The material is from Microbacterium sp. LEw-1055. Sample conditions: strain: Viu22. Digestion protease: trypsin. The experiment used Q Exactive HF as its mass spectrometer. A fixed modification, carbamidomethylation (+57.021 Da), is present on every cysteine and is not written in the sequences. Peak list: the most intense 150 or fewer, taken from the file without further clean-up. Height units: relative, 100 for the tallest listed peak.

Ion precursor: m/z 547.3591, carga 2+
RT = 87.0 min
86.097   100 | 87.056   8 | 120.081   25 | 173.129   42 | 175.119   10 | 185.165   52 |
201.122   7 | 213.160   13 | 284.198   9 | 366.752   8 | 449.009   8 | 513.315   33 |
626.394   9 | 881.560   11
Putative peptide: LVAALLPQLR
How sure: 0.99
Modified residues: none
Molecular formula: C51H92N14O12
Bond coverage: 5 of 9
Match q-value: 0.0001
Order taken from the database: L1-V2, A4-L5, P7-L9
Interpreted peaks: 86.097 -> Imm-L/I, 175.119 -> y1, 185.165 -> a2, 213.160 -> b2, 284.198 -> b3, 513.315 -> y4, 626.394 -> y5, 881.560 -> y8